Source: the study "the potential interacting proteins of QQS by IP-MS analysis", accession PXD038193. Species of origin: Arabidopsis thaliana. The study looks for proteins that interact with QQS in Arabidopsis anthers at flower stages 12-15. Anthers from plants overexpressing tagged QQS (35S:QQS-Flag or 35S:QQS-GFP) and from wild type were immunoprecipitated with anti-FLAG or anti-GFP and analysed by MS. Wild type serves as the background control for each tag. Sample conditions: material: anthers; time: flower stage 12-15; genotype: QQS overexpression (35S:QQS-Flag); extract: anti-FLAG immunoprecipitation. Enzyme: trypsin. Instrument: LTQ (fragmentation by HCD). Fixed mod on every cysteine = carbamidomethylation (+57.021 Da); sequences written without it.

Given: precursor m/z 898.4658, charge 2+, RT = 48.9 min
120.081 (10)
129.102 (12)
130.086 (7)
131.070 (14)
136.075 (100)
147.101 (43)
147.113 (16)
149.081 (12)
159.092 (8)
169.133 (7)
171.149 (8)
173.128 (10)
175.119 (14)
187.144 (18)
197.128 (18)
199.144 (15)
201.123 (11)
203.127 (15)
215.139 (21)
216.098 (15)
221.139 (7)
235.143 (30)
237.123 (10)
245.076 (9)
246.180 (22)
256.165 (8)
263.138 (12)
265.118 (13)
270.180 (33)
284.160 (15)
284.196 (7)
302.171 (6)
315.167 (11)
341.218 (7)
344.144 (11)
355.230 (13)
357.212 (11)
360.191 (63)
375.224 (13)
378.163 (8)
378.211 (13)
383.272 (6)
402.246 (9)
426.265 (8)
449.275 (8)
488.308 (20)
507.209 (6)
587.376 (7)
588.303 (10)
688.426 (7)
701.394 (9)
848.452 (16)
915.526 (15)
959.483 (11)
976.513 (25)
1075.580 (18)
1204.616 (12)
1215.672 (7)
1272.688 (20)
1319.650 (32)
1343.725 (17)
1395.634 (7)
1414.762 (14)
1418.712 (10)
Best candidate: LTYVDEVQCTVLEVK (99%)
Modifications: only the fixed ones; Theoretical neutral mass: 1794.9074 Da; Precursor mass error: +5.4 ppm; Matched intensity: 58%
Peak annotations: 147.113 is y1 | 246.180 is y2 | 375.224 is y3 | 488.308 is y4 | 587.376 is y5 | 688.426 is y6 | 848.452 is y7 | 976.513 is y8 | 1075.580 is y9 | 1204.616 is y10 | 1319.650 is y11 | 1418.712 is y12 | 215.139 is b2 | 129.102 is y1-H2O | 130.086 is y1-NH3 | 357.212 is y3-H2O | 959.483 is y8-NH3 | 197.128 is b2-H2O | 360.191 is b3-H2O | 187.144 is a2 | 173.128 is int TV-CO | 201.123 is int TV | 235.143 is int YV-CO | 237.123 is int TY-CO | 245.076 is int DE | 263.138 is int YV | 265.118 is int TY | 344.144 is int VDE | 378.163 is int YVD | 507.209 is int YVDE | 136.075 is immonium Y
Probable second peptide in the scan: VVALAAGSNVTLLADQVR/2 at m/z 899.01, with 175.119 is y1 | 199.144 is b2 | 270.180 is b3 | 402.246 is y3 | 701.394 is y6 | 915.526 is y8 | 1215.672 is y11 | 1272.688 is y12 | 1343.725 is y13 | 1414.762 is y14